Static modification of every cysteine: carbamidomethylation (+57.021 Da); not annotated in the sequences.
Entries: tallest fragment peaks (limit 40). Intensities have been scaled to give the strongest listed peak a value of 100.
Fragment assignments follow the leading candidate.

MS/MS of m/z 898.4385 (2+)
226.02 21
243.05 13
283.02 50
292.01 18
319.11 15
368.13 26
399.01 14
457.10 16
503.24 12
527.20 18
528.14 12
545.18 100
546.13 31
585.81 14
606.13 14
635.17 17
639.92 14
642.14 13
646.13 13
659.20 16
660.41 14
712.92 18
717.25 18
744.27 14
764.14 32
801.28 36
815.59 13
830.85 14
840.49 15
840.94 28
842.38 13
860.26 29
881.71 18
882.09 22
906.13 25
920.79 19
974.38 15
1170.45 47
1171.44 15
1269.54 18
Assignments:
319.11 → y3 +ATK
545.18 → y5 +PE
659.20 → y6 +N
1170.45 → y10
585.81 → y10++
1269.54 → y11 +V
635.17 → y11++
283.02 → b3 +GPQ
527.20 → b5 +IM
642.14 → y6-NH3
368.13 → a4
546.13 → y5 iso1
1171.44 → y10 iso1
Rank 1: GPQIMVGYYQNPEATK
ID confidence: 0.90
Alternatives: none in contention
Precursor error: +0.8 ppm
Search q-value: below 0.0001
Protein: AMP-dependent synthetase and ligase (Tery_1829, Q114I9)
Residues: 474-489
Neutral mass: 1794.862 Da

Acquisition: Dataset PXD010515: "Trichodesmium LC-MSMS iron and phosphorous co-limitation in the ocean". The analysed material came from Trichodesmium erythraeum IMS101. Digestion was done with trypsin. The data come from Orbitrap Fusion. MS2 resolution: low (0.5 m/z tolerance).